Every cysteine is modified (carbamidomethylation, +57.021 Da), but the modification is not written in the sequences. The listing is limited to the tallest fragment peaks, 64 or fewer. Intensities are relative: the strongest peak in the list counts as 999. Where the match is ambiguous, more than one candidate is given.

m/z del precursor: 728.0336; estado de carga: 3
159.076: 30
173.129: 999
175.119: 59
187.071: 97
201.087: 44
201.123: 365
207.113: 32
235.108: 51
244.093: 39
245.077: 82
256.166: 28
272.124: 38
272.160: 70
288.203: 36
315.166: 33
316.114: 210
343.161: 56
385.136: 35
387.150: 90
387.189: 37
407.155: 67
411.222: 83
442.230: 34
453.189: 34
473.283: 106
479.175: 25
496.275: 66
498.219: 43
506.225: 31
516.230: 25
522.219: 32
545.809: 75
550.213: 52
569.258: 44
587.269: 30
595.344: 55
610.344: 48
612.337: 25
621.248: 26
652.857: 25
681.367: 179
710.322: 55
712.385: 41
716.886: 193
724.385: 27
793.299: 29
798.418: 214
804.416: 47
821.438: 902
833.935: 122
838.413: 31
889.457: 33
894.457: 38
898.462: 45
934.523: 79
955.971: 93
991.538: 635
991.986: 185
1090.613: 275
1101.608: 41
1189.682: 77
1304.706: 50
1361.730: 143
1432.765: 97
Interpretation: SIADEAYAGDVVGLPNHGQLR
Probability: 99%
Could also be: none found
Modified residues: none
Formula: C94H148N28O32
Theoretical neutral mass: 2181.0814 Da
Annotation: int(AD-CO) = 159.076, a2 = 173.129, y1 = 175.119, int(AD) = 187.071, int(EA) = 201.087, b2 = 201.123, int(AY-CO) = 207.113, int(AY) = 235.108, int(AGD) = 244.093, int(DE) = 245.077, int(VVG) = 256.166, int(GDV) = 272.124, b3 = 272.160, y2 = 288.203, int(ADE) = 316.114, int(AGDV) = 343.161, int(ADEA) = 387.150, b4 = 387.189, int(YAGD) = 407.155, y7^2 = 411.222, y4 = 473.283, int(DEAY) = 479.175, y9^2 = 496.275, b5-H2O = 498.219, b5 = 516.230, y10^2 = 545.809, b6-H2O = 569.258, b6 = 587.269, y11^2 = 595.344, y5 = 610.344, y12^2 = 652.857, y13^2 = 681.367, y14^2 = 716.886, y6 = 724.385, y15^2 = 798.418, y7-NH3 = 804.416, y7 = 821.438, y16^2 = 833.935, y17-H2O^2 = 889.457, y17^2 = 898.462, y8 = 934.523, y18^2 = 955.971, y9 = 991.538, y10 = 1090.613, y11 = 1189.682, y12 = 1304.706, y13 = 1361.730, y14 = 1432.765

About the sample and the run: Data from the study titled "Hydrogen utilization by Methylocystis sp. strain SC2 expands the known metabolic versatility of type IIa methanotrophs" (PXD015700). The sample was obtained from Methylocystis hydrogenophila. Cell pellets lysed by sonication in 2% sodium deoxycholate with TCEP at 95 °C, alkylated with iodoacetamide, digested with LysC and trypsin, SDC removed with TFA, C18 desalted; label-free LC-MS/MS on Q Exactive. Experimental condition: strain: SC2; material: cells. Proteolysis was carried out with trypsin. Data were collected on Q Exactive.